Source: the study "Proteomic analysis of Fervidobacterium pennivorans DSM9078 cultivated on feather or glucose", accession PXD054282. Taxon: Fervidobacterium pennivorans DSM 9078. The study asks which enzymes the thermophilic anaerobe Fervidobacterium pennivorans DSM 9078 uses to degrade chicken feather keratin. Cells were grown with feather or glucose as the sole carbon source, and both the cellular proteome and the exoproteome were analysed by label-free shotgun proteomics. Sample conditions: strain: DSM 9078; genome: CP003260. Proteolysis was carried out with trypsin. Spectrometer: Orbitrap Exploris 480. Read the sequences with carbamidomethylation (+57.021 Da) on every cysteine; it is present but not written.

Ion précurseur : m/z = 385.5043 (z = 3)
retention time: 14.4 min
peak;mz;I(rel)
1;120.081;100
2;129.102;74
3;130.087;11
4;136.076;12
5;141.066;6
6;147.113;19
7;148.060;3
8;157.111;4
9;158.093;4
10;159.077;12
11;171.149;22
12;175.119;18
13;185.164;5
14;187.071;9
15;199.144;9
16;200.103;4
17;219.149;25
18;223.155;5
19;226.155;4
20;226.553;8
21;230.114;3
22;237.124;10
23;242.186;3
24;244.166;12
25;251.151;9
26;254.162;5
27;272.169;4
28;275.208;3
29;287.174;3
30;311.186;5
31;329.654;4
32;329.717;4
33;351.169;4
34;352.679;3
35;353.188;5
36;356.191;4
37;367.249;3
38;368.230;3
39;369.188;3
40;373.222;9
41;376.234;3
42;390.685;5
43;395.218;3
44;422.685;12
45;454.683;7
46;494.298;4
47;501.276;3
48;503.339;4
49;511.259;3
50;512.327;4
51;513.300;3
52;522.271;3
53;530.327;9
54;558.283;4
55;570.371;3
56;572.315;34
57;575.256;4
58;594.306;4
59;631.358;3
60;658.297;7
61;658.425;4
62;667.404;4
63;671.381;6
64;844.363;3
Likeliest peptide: FVGEM(ox)SHGM(ox)K
Confidence: fairly confident, 90%
Modifications: oxidation on M5 and oxidation on M9; Chemical formula: C48H75N13O16S2; Monoisotopic mass: 1153.4896 Da; Mass error: +1.3 ppm; Cleavages seen: 4 of 9; Protein: ABC-type multidrug transport system, ATPase component (Ferpe_0801, H9UBM4); Taxon: Fervidobacterium pennivorans; Precursor neutral mass: 1153.491 Da; Stretches of unproven order: F1-V2, G3-M5, S6-H7, G8-M9
What each peak is:
  147.11 y1
  351.17 y3
  575.26 y5
  454.68 y8²⁺
  129.10 y1-H2O
  130.09 y1-NH3
  287.17 y3-CH4SO
  511.26 y5-CH4SO
  658.30 y6-CH4SO
  844.36 y8-CH4SO
  422.69 y8-CH4SO²⁺
  219.15 a2
  120.08 imm(F)